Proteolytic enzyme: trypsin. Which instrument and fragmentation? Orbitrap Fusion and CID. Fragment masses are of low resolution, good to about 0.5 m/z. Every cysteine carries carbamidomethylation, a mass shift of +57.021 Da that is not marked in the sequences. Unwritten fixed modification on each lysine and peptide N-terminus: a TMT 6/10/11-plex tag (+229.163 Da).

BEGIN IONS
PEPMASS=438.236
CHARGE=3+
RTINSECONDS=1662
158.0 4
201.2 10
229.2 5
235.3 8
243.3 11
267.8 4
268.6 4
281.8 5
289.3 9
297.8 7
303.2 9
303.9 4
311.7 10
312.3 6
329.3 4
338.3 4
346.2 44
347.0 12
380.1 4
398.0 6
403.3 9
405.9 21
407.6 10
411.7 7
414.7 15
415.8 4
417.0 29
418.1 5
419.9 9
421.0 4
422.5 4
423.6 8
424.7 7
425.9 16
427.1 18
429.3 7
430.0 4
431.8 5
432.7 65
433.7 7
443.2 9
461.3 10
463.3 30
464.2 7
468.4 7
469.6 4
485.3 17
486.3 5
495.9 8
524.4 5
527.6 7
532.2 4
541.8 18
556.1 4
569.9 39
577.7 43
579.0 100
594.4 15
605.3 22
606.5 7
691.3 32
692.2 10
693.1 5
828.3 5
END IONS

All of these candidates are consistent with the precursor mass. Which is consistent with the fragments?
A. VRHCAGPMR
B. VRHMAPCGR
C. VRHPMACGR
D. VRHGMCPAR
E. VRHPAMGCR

Option C, VRHPMACGR. Looking at matched b and y ions, we get 11 for A, 10 for B, 14 for C, 10 for D and 12 for E.

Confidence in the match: very strong, 99%
Ion assignments:
b2++	243.3
y5++	297.8
b3++	311.7
b1	329.3
y6++	346.2
y7++	414.7
b5-H2O++	417.0
b5++	425.9
precursor-H2O+++	432.7
b6++	461.3
y4	463.3
y4 iso1	464.2
b2-NH3	468.4
b2	485.3
b2 iso1	486.3
b8++	569.9
a3 or y5	594.4
y6	691.3
y6 iso1	692.2
y7	828.3